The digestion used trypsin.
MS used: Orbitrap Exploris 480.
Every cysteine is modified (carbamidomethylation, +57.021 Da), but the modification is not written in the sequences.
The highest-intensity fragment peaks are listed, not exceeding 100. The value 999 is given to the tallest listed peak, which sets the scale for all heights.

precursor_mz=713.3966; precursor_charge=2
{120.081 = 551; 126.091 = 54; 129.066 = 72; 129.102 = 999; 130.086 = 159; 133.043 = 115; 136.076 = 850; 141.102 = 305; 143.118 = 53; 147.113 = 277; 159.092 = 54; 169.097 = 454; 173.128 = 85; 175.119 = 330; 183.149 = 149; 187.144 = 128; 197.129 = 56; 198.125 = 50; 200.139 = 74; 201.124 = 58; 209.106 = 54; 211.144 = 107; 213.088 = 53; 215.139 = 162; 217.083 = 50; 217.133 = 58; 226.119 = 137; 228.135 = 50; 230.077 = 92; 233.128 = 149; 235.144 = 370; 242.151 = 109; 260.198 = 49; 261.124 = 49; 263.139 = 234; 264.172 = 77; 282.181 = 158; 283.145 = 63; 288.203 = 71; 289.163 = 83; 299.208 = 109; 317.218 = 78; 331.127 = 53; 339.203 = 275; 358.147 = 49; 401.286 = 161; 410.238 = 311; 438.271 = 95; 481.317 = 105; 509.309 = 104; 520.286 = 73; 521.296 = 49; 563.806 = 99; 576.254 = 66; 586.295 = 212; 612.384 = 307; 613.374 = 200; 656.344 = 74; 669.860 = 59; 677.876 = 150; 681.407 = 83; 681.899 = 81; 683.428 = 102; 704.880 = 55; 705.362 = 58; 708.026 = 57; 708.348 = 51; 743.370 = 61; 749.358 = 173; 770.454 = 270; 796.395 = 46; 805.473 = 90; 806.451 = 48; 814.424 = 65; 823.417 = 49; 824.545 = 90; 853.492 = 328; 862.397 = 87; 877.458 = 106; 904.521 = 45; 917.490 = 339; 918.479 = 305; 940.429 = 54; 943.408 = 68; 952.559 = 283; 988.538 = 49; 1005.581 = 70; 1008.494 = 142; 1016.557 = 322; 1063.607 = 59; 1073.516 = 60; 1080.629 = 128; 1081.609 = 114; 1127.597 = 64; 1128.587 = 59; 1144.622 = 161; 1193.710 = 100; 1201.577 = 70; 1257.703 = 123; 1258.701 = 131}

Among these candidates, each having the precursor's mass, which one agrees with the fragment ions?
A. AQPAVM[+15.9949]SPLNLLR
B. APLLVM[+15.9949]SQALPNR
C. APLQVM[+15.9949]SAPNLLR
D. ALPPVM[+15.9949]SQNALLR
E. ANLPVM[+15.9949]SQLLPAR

It is C, APLQVM[+15.9949]SAPNLLR.

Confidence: 99%
Peak assignments:
* 141.102 = a2+
* 169.097 = b2+
* 175.119 = y1+
* 264.172 = b3-H2O+
* 282.181 = b3+
* 288.203 = y2+
* 339.203 = int PLQ
* 401.286 = y3+
* 410.238 = b4+
* 438.271 = int PLQV
* 481.317 = a5+
* 509.309 = b5+
* 563.806 = y10-H2O++
* 612.384 = y5+
* 656.344 = b6+
* 677.876 = y12++
* 683.428 = y6+
* 704.880 = precursor-NH3++
* 743.370 = b7+
* 770.454 = y7+
* 796.395 = b8-H2O+
* 814.424 = b8+
* 853.492 = y8-CH4SO+
* 917.490 = y8+
* 952.559 = y9-CH4SO+
* 1008.494 = b10-NH3+
* 1016.557 = y9+
* 1127.597 = y10-NH3+
* 1144.622 = y10+
* 1257.703 = y11+
* 1258.701 = y11+ M+1